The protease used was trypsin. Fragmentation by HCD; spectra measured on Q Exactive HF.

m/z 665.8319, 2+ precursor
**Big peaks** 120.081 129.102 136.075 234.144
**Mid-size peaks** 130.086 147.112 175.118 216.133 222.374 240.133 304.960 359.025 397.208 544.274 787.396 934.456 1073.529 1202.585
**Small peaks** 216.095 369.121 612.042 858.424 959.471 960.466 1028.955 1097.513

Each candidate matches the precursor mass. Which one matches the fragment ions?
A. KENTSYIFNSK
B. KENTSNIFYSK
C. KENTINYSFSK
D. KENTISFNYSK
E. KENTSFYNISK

Option B, KENTSNIFYSK.

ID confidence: 99%
Peaks accounted for: 147.112 [y1] | 234.144 [y2] | 397.208 [y3] | 544.274 [y4] | 858.424 [y7] | 959.471 [y8] | 1073.529 [y9] | 1202.585 [y10] | 787.396 [b7] | 934.456 [b8] | 1097.513 [b9] | 129.102 [y1-H2O] | 130.086 [y1-NH3] | 216.133 [y2-H2O] | 240.133 [b2-H2O] | 216.095 [NT internal] | 120.081 [Imm-F] | 136.075 [Imm-Y] | 960.466 [y8 isotope]